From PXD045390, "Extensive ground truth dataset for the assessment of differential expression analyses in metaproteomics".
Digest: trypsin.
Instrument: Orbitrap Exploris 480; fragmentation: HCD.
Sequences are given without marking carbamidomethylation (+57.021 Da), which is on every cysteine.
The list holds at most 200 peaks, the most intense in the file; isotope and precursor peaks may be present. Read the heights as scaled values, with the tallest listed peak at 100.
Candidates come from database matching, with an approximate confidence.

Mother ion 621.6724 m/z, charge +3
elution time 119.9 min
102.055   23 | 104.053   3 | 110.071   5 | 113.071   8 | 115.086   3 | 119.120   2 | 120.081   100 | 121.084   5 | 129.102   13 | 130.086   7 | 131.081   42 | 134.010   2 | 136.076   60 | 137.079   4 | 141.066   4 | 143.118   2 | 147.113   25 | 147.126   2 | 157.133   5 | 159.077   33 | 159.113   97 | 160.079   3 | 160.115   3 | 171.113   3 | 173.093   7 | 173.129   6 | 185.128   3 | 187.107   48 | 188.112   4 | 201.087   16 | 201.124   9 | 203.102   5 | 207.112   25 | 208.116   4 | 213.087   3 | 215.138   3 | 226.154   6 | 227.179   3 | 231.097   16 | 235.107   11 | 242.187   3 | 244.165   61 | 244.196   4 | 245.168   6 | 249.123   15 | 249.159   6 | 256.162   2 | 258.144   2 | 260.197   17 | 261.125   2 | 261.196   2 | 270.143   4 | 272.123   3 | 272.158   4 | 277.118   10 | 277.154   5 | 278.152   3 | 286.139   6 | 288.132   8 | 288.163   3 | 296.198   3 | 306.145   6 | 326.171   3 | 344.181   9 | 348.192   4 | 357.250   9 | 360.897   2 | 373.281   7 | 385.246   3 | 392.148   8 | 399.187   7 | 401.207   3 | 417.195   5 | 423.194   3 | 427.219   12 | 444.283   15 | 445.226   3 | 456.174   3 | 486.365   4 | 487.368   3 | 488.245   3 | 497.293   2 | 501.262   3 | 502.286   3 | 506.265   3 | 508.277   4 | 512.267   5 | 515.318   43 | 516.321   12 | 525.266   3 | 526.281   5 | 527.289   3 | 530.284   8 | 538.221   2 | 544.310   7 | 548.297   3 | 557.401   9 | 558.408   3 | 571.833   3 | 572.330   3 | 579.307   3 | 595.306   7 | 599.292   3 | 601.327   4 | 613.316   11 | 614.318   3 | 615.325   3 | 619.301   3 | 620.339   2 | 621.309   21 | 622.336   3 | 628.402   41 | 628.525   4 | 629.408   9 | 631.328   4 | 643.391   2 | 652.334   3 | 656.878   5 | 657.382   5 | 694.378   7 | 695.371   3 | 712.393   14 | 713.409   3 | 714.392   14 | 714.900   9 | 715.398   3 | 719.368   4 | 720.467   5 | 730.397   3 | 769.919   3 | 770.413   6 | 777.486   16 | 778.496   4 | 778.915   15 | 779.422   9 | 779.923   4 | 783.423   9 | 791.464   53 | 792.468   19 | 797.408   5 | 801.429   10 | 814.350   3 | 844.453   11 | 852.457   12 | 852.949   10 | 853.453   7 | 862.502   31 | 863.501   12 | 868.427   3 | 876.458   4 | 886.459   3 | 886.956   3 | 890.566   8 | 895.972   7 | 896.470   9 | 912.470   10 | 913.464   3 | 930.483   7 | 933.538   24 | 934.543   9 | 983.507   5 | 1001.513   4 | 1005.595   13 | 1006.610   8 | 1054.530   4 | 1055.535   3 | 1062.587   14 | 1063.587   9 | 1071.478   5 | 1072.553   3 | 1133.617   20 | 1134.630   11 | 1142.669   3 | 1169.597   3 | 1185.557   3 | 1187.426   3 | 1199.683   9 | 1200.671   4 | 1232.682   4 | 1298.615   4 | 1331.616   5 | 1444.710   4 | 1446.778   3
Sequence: SVTELTVAEAAYLASLPK
How sure: firm, 99%
Also possible: none
Monoisotopic mass: 1862.0037 Da
Precursor error: -4.5 ppm
Explained intensity: 62%
Residues whose order the peaks leave open: S1-V2, T3-E4
Labelled peaks: 102.06 (E immonium), 129.10 (y1-H2O+), 130.09 (y1-NH3+), 131.08 (int AS-CO), 136.08 (Y immonium), 137.08 (Y immonium isotope), 141.07 (int AS-H2O), 143.12 (int VA-CO), 147.11 (y1+), 157.13 (int LA-CO), 159.08 (int AS), 159.11 (a2+), 160.08 (int AS isotope), 160.12 (a2+ isotope), 171.11 (int VA), 173.09 (int AE-CO), 173.13 (int VT-CO), 185.13 (int LA), 187.11 (b2+), 188.11 (b2+ isotope), 201.09 (int AE), 201.12 (int VT), 203.10 (int TE-CO), 207.11 (int AY-CO), 208.12 (int AY-CO isotope), 213.09 (int TE-H2O), 215.14 (int LT), 226.15 (y2-H2O+), 231.10 (int TE), 235.11 (int AY), 244.17 (y2+), 245.17 (y2+ isotope), 249.16 (y5-H2O++), 270.14 (b3-H2O+), 272.12 (int AEA), 272.16 (int TVA), 277.15 (int YL), 306.15 (int AAY), 326.17 (int TEL-H2O), 344.18 (int TEL), 348.19 (int AYL), 357.25 (y3+), 385.25 (int LTVA), 399.19 (b4-H2O+), 417.20 (b4+), 444.28 (y4+), 445.23 (int TELT), 502.29 (a5+), 512.27 (b5-H2O+), 515.32 (y5+), 516.32 (y5+ isotope), 530.28 (b5+), 613.32 (b6-H2O+), 614.32 (b6-H2O+ isotope), 628.40 (y6+), 629.41 (y6+ isotope), 631.33 (b6+), 712.39 (b7-H2O+), 730.40 (b7+), 783.42 (b8-H2O+), 791.46 (y7+), 792.47 (y7+ isotope), 801.43 (b8+), 862.50 (y8+), 863.50 (y8+ isotope), 912.47 (b9-H2O+), 930.48 (b9+), 933.54 (y9+), 934.54 (y9+ isotope), 983.51 (b10-H2O+), 1001.51 (b10+), 1062.59 (y10+), 1063.59 (y10+ isotope), 1072.55 (b11+), 1133.62 (y11+), 1134.63 (y11+ isotope), 1232.68 (y12+)